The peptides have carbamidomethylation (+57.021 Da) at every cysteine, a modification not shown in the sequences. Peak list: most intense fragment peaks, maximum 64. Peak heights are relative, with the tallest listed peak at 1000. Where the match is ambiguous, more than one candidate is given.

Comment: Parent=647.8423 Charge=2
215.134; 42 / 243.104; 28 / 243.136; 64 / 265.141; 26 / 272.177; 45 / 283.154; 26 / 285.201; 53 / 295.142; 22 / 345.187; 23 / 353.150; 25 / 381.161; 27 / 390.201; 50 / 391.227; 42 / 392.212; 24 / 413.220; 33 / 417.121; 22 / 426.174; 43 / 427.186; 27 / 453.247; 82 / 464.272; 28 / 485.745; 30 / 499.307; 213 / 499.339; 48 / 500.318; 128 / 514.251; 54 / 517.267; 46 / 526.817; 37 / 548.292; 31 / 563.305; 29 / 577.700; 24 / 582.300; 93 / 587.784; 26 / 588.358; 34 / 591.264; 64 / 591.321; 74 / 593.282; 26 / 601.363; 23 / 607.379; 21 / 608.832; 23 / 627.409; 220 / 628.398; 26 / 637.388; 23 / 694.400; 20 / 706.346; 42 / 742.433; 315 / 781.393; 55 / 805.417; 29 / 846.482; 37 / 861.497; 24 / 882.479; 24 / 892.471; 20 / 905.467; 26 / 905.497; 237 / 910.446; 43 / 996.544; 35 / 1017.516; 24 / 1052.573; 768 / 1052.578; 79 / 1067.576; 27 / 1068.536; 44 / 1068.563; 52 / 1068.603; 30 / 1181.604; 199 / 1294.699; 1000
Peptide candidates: {"LEFYDKGVAPR": "99%"}
Mods: none
Bond coverage: 7 of 10
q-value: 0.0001
Order not fixed by the main ion series: G7-A9, P10-R11
Matched peaks:
ion	m/z
parent	1294.699
y9	1052.573
y7	742.433
y8	905.497
y6	627.409
y5	499.307
y10	1181.604
y10-H2O²⁺	582.300
y8²⁺	453.247
b2	243.136
b3	390.201
y2	272.177
internal FYD	426.174

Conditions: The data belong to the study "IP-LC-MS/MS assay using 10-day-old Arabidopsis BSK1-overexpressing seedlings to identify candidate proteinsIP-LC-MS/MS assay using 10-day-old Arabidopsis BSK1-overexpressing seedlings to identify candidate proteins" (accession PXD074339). Sampled organism(s): Arabidopsis thaliana. Conditions of this sample: material: seedlings; time: 10 days; extract: anti-GFP immunoprecipitation. The peptides come from proteins digested with trypsin. The spectra come from timsTOF Pro, and fragmentation was by CID.